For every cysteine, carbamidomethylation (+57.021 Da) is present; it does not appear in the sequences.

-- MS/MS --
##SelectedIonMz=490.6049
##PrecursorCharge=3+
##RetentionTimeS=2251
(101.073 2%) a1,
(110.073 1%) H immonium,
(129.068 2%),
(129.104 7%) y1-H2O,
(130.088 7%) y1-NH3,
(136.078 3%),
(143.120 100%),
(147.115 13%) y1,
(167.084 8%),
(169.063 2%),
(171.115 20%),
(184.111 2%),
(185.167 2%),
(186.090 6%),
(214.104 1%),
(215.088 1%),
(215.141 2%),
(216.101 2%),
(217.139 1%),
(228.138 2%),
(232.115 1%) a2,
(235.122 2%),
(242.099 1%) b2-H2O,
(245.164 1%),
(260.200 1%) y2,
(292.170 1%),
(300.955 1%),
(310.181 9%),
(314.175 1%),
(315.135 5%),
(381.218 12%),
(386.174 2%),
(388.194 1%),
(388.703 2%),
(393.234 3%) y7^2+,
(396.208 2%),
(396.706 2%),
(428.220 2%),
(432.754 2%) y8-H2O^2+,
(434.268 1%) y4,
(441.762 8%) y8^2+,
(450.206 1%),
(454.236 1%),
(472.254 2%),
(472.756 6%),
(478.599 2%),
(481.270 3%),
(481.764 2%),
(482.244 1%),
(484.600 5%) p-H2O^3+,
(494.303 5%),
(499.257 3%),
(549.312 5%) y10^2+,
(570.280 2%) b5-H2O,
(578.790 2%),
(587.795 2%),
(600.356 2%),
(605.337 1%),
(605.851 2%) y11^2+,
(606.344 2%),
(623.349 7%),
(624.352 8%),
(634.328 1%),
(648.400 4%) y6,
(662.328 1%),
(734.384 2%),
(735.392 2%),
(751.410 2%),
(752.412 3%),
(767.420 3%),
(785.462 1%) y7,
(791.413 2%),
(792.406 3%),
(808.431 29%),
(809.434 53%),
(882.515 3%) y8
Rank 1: QMITNPHTISSIK - 0.99
Modifications: none
Theoretical neutral mass: 1468.7708 Da
Matched intensity: 17%
Stretches of unproven order: Q1-M2, T4-N5, T8-I9

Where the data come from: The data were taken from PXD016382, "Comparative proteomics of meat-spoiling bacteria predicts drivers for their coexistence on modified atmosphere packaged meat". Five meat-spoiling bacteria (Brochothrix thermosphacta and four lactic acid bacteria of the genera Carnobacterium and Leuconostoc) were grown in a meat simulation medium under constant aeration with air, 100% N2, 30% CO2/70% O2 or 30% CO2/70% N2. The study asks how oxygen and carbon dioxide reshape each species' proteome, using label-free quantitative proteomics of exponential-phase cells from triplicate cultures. The sample: material: bacterial cells; medium: meat simulation medium; time: exponential growth phase. The protein sample was treated with trypsin for digestion. These are HCD spectra acquired on Q Exactive HF-X.